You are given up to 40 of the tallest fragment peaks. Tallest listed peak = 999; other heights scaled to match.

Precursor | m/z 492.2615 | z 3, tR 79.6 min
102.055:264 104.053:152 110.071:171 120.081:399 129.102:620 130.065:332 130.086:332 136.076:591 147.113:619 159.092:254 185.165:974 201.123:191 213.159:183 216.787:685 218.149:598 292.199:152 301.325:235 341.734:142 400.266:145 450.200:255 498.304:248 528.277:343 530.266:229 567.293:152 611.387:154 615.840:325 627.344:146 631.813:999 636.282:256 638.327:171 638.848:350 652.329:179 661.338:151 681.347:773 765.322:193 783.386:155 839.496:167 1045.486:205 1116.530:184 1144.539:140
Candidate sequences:
1) LVERLVEWCEAK 99%
Modifications: none
Elemental formula: C66H107N17O19S
Theoretical neutral mass: 1473.7650 Da
Residues whose order the peaks leave open: C9-E10
Explained peaks:
102.055 imm E
129.102 y1-18
130.086 y1-17
147.113 y1
159.092 imm W
185.165 a2
201.123 y2-17
213.159 b2
218.149 y2
450.200 y4
498.304 b4
528.277 internal LVEW
567.293 y9^2+
611.387 b5
631.813 y10^2+
636.282 y5
681.347 y11^2+
765.322 y6
839.496 b7

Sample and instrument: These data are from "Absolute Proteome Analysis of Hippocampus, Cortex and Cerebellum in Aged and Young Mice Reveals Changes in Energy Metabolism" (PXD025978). Biological source: Mus musculus. Proteins were cut into peptides with trypsin. Spectra were recorded on Q Exactive HF using HCD fragmentation.